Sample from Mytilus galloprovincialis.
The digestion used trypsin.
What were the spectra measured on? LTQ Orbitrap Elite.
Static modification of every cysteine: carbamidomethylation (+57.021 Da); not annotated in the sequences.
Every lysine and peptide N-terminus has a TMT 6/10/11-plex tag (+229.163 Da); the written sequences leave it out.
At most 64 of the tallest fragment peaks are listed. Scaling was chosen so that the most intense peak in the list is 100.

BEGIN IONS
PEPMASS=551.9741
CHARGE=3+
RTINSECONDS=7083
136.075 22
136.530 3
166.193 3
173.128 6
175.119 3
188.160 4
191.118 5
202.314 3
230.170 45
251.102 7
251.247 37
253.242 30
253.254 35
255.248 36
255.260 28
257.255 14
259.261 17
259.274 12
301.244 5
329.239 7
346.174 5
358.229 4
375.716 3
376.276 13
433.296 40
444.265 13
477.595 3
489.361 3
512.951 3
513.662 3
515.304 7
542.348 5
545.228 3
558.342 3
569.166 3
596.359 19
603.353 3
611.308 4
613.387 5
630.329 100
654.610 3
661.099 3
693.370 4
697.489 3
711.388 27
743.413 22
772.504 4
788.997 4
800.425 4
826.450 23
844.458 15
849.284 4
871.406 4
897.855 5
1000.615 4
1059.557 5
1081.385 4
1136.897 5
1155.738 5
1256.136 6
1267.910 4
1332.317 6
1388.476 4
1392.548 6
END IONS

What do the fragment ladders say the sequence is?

Precursor: m/z 551.9741; charge: 3+; neutral mass: 1652.900 Da.

y ions read from the C-terminal end; the starting point is water plus a proton (19.018):
y1 376.276: +357.258 = K(+229.16)
y2 433.296: +57.020 = G
y3 596.359: +163.063 = Y
y4 711.388: +115.029 = D
Subtract the last y ion from the whole peptide (MH+): 942.52 = a gap (residues unknown)

b series, read from the N-terminus, starting from a proton (1.007):
b1 329.239: +328.232 = V with the terminal +229.16
b2 444.265: +115.026 = D
b3 515.304: +71.039 = A
b4 630.329: +115.025 = D
b5 743.413: +113.084 = L/I
b6 844.458: +101.045 = T

b 844.458 plus y 711.388 differs from the neutral mass plus two protons by 99.07 = V

Result: VDADLTVDYGK, 1652.903 Da (calculated). The mass differences alone cannot distinguish L from I.

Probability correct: 0.99
What each peak is:
  136.08 Y immonium
  230.17 whole tag
  301.24 a(1)
  329.24 b(1)
  376.28 y(1)
  433.30 y(2)
  444.27 b(2)
  515.30 b(3)
  596.36 y(3)
  630.33 b(4)
  693.37 y(4)-H2O
  711.39 y(4)
  743.41 b(5)
  826.45 b(6)-H2O
  844.46 b(6)